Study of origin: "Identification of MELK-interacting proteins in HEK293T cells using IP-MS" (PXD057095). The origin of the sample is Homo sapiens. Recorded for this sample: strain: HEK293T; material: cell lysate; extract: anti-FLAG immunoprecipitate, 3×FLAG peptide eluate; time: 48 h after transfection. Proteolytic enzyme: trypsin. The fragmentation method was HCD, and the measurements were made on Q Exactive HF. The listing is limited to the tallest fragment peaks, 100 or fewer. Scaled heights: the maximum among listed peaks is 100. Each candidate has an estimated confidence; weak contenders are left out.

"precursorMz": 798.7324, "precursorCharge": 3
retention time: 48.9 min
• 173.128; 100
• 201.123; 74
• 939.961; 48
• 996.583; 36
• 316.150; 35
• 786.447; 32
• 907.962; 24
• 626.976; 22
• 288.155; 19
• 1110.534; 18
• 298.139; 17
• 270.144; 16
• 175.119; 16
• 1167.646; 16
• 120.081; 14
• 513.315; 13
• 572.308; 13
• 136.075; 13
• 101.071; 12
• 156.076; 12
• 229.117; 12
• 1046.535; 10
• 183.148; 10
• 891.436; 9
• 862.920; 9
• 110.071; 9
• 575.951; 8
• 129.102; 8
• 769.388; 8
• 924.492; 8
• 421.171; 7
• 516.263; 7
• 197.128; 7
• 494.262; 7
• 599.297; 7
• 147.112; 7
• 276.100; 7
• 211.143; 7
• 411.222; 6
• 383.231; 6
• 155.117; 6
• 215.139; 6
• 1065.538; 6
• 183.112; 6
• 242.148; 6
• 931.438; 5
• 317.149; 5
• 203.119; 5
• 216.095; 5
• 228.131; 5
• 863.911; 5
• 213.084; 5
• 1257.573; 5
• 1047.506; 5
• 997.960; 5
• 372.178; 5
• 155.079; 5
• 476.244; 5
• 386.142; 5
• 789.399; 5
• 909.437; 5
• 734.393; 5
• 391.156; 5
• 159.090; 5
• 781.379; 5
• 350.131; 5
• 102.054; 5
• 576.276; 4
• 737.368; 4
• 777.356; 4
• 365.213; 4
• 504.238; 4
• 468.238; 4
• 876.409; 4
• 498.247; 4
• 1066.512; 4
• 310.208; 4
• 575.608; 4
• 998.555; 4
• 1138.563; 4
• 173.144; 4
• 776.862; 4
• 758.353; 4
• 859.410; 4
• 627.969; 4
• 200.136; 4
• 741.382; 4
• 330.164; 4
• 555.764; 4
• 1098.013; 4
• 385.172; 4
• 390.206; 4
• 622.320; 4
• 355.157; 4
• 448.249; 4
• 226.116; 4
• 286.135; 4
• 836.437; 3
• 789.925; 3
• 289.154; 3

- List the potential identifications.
  TVSLDPGPLEQFPHSM(+15.99)EPQLR
Confidence: almost certain, 99%
Other possibilities: -

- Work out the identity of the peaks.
  173.128 is a2 | 201.123 is b2 | 939.961 is y16^2+ | 316.150 is int SLD | 907.962 is y16-64^2+ | 288.155 is b3 | 1110.534 is y9 | 298.139 is int SLD-18 | 270.144 is b3-18 | 175.119 is y1 | 120.081 is imm(F) | 513.315 is y4 | 101.071 is imm(Q) | 229.117 is int LD | 1046.535 is y9-64 | 183.148 is int PL-28 | 891.436 is y15^2+ | 862.920 is y14^2+ | 110.071 is imm(H) | 516.263 is b5 | 494.262 is int PGPLE | 211.143 is int PL | 383.231 is b4-18 | 183.112 is b2-18 | 242.148 is int QL | 931.438 is y16-17^2+ | 213.084 is int DP | 155.079 is int PG | 789.399 is y6 | 102.054 is imm(E) | 876.409 is y7 | 498.247 is b5-18 | 1138.563 is y20-17^2+ | 859.410 is y7-17 | 555.764 is y9^2+ | 622.320 is int PGPLEQ | 355.157 is int EPQ | 226.116 is int PQ